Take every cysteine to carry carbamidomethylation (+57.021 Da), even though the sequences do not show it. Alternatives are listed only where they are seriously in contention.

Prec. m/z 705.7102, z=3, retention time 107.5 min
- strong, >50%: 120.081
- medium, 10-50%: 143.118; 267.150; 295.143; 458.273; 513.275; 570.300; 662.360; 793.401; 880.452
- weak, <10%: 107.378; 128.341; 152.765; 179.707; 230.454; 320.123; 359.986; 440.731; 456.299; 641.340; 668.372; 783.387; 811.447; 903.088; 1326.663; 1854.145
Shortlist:
  TRELHKDIEILSQTFER [toss-up, 55%]
Measured neutral mass: 2114.109 Da
Annotation: 120.08 = F immonium, 880.45 = b7, 440.73 = b7++

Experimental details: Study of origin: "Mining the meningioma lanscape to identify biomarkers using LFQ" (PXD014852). The sample is from Homo sapiens. Conditions of this sample: material: brain tumor tissue; clinical group: meningioma. Proteolysis: trypsin. For these measurements the instrument was Q Exactive and fragmentation was done by HCD.